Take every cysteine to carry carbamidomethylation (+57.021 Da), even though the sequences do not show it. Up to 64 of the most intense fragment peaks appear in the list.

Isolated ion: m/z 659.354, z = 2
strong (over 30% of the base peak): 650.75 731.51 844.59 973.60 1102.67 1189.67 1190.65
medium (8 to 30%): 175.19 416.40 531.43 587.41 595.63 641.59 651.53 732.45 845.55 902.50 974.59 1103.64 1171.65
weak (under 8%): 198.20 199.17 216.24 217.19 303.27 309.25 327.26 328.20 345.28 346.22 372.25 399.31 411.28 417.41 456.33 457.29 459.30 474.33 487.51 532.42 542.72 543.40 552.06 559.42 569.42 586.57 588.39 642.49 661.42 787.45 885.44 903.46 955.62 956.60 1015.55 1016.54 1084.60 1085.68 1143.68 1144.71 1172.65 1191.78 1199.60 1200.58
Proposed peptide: KSEELAEDIKR
Estimated confidence: high
Mods: none
Explained intensity: 87%
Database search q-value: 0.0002
Neutral mass: 1316.693 Da
Peak identities: 175.19 is y1 | 198.20 is b2-H2O | 216.24 is b2 | 303.27 is y2 | 327.26 is b3-H2O | 345.28 is b3 | 399.31 is y3-NH3 | 416.40 is y3 | 417.41 is y3 M+1 | 456.33 is b4-H2O | 457.29 is b4-NH3 | 474.33 is b4 | 531.43 is y4 | 532.42 is y4 M+1 | 552.06 is y9^2 | 559.42 is a5 | 569.42 is b5-H2O | 587.41 is b5 | 588.39 is b5 M+1 | 595.63 is y10^2 | 650.75 is prec-H2O^2 | 731.51 is y6 | 732.45 is y6 M+1 | 787.45 is b7 | 844.59 is y7 | 845.55 is y7 M+1 | 885.44 is b8-NH3 | 902.50 is b8 | 903.46 is b8 M+1 | 955.62 is y8-H2O | 973.60 is y8 | 974.59 is y8 M+1 | 1015.55 is b9 | 1016.54 is b9 M+1 | 1084.60 is y9-H2O | 1102.67 is y9 | 1103.64 is y9 M+1 | 1143.68 is b10 | 1144.71 is b10 M+1 | 1171.65 is y10-H2O | 1189.67 is y10 | 1190.65 is y10 M+1

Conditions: Experimental condition: organism: enrichment culture (Acetobacterium wieringae and Comamonas sp.); material: cells; medium: H2/bicarbonate minimal medium; treatment: isoprene; time: 10 days. For digestion, trypsin was used. Fragmentation by HCD; spectra measured on Orbitrap Fusion Lumos. Fragment tolerance: 0.5 m/z.